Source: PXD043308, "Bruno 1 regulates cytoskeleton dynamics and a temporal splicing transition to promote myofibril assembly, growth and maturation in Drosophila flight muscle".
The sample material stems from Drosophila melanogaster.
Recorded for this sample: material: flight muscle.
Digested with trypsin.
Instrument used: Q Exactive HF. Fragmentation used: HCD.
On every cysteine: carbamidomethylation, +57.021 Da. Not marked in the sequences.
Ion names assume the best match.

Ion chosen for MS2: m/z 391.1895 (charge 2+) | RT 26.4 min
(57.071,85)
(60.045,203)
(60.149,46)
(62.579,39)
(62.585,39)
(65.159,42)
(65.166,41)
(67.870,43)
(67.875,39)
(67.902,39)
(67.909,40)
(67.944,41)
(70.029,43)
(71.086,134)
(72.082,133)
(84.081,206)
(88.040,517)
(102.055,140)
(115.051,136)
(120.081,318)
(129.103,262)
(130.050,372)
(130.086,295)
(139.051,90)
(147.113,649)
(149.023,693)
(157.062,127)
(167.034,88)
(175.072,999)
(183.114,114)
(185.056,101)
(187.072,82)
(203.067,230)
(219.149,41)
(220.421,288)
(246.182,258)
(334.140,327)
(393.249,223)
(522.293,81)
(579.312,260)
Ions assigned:
mz,ion
175.072,a(2)
147.113,y(1)
88.040,a(1)
334.140,int. GEF
120.081,immonium F
130.086,y(1)-NH3
129.103,y(1)-H2O
579.312,y(5)
246.182,y(2)
203.067,b(2)
393.249,y(3)
84.081,immonium K-NH3
60.045,immonium S
102.055,immonium E
72.082,immonium V
185.056,b(2)-H2O
187.072,int. GE
522.293,y(4)
Peptide: DSGEFVK
Conf.: 0.99
Molecular formula: C34H52N8O13
Error: -1.2 ppm
Intensity explained: 67%
Bonds covered: 5 of 6
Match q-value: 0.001
Protein: Bent, isoform F (bt, D1YSG0)
Location: 3440-3446
Precursor neutral mass: 780.364 Da